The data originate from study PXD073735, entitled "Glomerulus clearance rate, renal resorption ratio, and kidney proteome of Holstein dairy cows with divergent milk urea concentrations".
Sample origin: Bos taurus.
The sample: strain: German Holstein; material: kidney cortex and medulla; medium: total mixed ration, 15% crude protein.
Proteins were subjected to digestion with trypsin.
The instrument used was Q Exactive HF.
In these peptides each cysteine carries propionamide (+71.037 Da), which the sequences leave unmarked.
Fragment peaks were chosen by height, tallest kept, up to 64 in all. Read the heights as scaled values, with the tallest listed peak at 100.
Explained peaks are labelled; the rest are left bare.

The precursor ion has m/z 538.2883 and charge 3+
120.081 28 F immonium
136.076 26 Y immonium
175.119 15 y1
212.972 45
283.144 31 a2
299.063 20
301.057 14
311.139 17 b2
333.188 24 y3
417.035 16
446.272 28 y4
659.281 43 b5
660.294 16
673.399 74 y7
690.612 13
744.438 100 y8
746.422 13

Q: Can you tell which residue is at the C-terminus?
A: It is arginine (R).

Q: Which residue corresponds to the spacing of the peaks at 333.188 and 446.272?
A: Delta = 113.084; match: leucine or isoleucine (L/I) (residue mass 113.084).

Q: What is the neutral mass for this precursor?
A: 1611.843 Da. Working: subtract the proton mass 1.00728 from the m/z, then multiply by 3.

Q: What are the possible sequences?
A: FYAYNPLAGGLLTGR [very strong, 99%]